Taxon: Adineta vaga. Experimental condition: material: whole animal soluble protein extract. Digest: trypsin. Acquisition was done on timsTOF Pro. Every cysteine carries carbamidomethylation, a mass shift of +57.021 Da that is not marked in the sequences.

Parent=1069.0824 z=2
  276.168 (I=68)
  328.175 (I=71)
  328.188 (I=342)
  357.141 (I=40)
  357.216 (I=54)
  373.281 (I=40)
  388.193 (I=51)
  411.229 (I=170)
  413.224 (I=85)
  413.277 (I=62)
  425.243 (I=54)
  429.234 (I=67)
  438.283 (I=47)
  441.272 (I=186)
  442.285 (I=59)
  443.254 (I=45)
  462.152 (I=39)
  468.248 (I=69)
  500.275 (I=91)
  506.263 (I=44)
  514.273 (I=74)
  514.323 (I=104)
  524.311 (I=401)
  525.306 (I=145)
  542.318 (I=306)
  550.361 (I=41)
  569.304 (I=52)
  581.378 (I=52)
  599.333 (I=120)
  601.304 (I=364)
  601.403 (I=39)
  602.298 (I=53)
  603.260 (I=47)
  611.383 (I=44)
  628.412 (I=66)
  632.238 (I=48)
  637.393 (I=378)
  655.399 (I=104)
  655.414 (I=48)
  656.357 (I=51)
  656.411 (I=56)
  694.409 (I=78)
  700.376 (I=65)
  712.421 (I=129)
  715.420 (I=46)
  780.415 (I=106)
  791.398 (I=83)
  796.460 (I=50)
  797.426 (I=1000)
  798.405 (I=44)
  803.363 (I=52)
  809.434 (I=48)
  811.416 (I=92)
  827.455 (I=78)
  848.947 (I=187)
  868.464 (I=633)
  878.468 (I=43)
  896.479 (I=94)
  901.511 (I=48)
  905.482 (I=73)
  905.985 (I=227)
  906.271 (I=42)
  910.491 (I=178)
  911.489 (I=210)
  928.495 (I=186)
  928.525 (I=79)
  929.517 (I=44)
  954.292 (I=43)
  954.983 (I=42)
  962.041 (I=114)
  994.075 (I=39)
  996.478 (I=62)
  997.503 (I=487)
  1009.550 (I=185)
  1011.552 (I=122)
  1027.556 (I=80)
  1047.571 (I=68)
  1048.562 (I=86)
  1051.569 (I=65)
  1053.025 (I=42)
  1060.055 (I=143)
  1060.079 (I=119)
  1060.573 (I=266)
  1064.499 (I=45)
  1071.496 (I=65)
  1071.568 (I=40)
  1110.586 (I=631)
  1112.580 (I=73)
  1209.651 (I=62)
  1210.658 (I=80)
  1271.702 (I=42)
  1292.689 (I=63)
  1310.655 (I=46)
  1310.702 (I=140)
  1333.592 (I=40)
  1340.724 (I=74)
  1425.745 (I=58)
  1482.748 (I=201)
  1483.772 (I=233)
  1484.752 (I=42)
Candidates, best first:
1. DVLITLGDTVLEAPTSVHTR (99%)
Modified residues: none; Theoretical neutral mass: 2136.1426 Da; Explained intensity: 63%; Bond coverage: 17 of 19; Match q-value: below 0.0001; Precursor neutral mass: 2136.150 Da; Order taken from the database: S16-V17, T19-R20
Peak labels: 276.168 [y2+] | 413.224 [y3+] | 599.333 [y5+] | 700.376 [y6+] | 797.426 [y7+] | 868.464 [y8+] | 997.503 [y9+] | 1110.586 [y10+] | 1209.651 [y11+] | 1310.702 [y12+] | 1425.745 [y13+] | 1482.748 [y14+] | 848.947 [y16++] | 905.482 [y17++] | 962.041 [y18++] | 1011.552 [y19++] | 328.188 [b3+] | 441.272 [b4+] | 542.318 [b5+] | 655.399 [b6+] | 712.421 [b7+] | 827.455 [b8+] | 928.495 [b9+] | 1027.556 [b10+] | 1340.724 [b13+] | 1292.689 [y12-H2O+] | 896.479 [y17-H2O++] | 524.311 [b5-H2O+] | 637.393 [b6-H2O+] | 694.409 [b7-H2O+] | 809.434 [b8-H2O+] | 910.491 [b9-H2O+] | 1009.550 [b10-H2O+] | 413.277 [a4+] | 514.323 [a5+] | 1060.079 [precursor-H2O++] | 1060.573 [precursor-NH3++] | 429.234 [internal-DTVL] | 1210.658 [y11+ 13C]